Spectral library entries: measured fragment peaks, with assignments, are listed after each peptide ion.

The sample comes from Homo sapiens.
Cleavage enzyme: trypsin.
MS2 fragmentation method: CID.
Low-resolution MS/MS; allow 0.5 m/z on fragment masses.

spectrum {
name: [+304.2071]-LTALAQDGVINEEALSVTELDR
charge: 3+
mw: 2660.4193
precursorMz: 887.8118
m/z,相対強度 (%),帰属
403.21,15,y3
418.35,10,b1
444.19,11,
451.27,27,
474.23,21,
532.26,23,y4
533.18,11,y4 13C
537.81,11,
538.26,9,
557.24,11,
566.35,31,
587.31,20,
587.77,12,
590.28,13,b3
633.30,73,y5
634.28,30,y5 13C
643.87,11,
703.51,23,b4
732.39,36,y6
765.43,26,b12(2+)
765.99,28,
774.50,15,b5
775.40,10,b5 13C
819.44,100,y7
820.43,57,y7 13C
821.42,14,
821.88,16,
830.44,16,b13(2+)
861.52,12,
865.43,38,
865.95,39,b14(2+)
866.40,18,
866.84,12,
870.39,60,
871.31,16,
876.02,12,
902.54,12,b6
922.00,26,
922.48,31,b15(2+)
922.96,14,
932.49,23,y8
933.47,15,y8 13C
956.47,12,b16-H2O(2+)
956.96,17,
957.43,12,
965.41,12,
965.96,14,
1003.55,14,y9
1005.99,40,b17-H2O(2+)
1006.54,44,
1007.04,26,
1007.48,13,
1065.54,14,
1066.05,22,b18(2+)
1066.61,13,
1121.55,11,
1122.08,12,
1132.60,13,y10
1173.68,40,b9
1174.68,27,b9 13C
1186.72,10,b20(2+)
1286.76,43,b10
1287.72,27,b10 13C
1376.68,14,
}
Match probability: 0.99

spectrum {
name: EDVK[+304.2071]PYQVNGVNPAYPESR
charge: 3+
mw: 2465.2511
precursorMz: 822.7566
m/z,相対強度 (%),帰属
262.17,2,
389.17,1,
412.16,5,
451.31,2,
488.23,8,y4
489.25,1,y4 13C
549.31,8,
550.29,2,
602.26,2,y11(2+)
632.32,2,
648.36,6,
651.27,3,y5
664.41,2,
665.39,3,
689.32,2,
692.41,2,
703.35,2,
709.32,2,
714.35,2,
740.83,10,
741.42,13,y17(3+)
749.84,9,
750.40,2,
758.88,2,
759.44,2,
776.41,5,b4
779.49,5,
790.35,3,
790.89,2,
797.41,9,y14(2+)
800.75,2,
801.40,2,
801.91,2,
802.45,2,y7-NH3
804.57,8,
805.53,6,
806.01,2,
806.48,100,
807.52,5,
808.02,4,
808.53,12,
809.47,2,
810.92,1,
814.04,6,
864.50,1,
865.49,2,
871.43,9,
872.36,2,
904.44,2,
909.36,3,
933.47,7,y8
934.44,2,y8 13C
959.48,5,
960.06,4,
981.50,2,
990.00,3,b15(2+)
990.58,3,
1010.50,2,
1032.48,1,y9
1089.50,3,y10
1102.97,2,
1203.60,5,y11
1204.56,2,y11 13C
1302.63,2,y12
}
Match probability: 0.99

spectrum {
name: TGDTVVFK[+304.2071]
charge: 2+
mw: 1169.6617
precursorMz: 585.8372
m/z,相対強度 (%),帰属
274.07,5,b3
300.18,2,
357.11,2,b4-H2O
373.15,3,
375.11,4,b4
395.27,2,
428.20,2,
429.21,2,
438.16,3,
446.19,3,a5
451.31,39,y1
452.30,5,y1 13C
455.80,2,
456.24,26,b5-H2O
457.20,2,b5-H2O 13C
473.85,2,
474.27,31,b5
475.23,3,b5 13C
504.27,2,
504.79,3,
527.28,1,
537.20,2,
539.83,1,
545.16,3,
548.30,1,
555.31,19,b6-H2O
556.27,3,b6-H2O 13C
564.39,3,
564.98,3,
565.49,1,
566.29,2,
566.84,10,
567.44,3,
567.85,2,
568.30,2,
573.24,43,b6
573.87,1,
574.23,6,
576.80,12,parent-H2O(2+)
577.26,4,
580.36,1,
597.37,2,
598.38,100,y2
599.38,10,y2 13C
623.30,5,
624.34,2,
652.86,2,
692.29,2,a7
697.46,84,y3
698.40,14,y3 13C
702.31,11,b7-H2O
703.33,2,b7-H2O 13C
720.32,13,b7
721.30,2,b7 13C
747.41,3,
748.29,2,
796.47,6,y4
797.44,3,y4 13C
798.31,2,
799.36,1,
799.93,2,
800.41,3,
800.91,2,
892.43,2,
}
Match probability: 0.99

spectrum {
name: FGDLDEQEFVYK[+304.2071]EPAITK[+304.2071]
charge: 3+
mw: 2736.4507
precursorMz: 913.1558
m/z,相対強度 (%),帰属
451.31,9,y1
552.35,17,y2
665.37,9,y3
697.91,14,y7(2+)
698.38,5,
725.43,13,
764.25,5,
777.34,5,a7
778.35,5,
779.45,37,y8(2+)
780.01,9,
780.40,7,
806.72,7,
807.54,6,
821.60,5,
829.00,8,y9(2+)
832.58,11,
833.57,100,y5
834.46,22,y5 13C
835.68,5,
843.96,10,
861.47,5,
873.41,7,
879.35,5,
880.96,7,
886.54,12,
888.44,13,b12(2+)
889.00,5,
890.85,7,
891.45,5,
891.95,11,
892.82,5,
893.55,8,y10-H2O(2+)
895.33,29,
896.36,9,
898.67,6,
901.36,14,
901.88,8,
902.59,9,
903.81,12,
904.28,10,
943.86,7,
944.53,11,y6-H2O or b13-NH3(2+)
952.93,41,b13(2+)
953.44,30,
953.97,6,
962.60,16,y6
963.55,7,y6 13C
967.12,6,y11(2+)
971.61,6,
1000.46,5,
1036.98,6,b15(2+)
1037.61,6,
1091.92,5,
1092.51,6,
1092.98,5,
1093.49,6,
1094.05,9,b16(2+)
1095.56,5,y13(2+)
1135.89,6,
1143.99,6,
1162.52,5,b10-H2O
1180.49,11,b10
1343.61,6,b11
}
Match probability: 0.99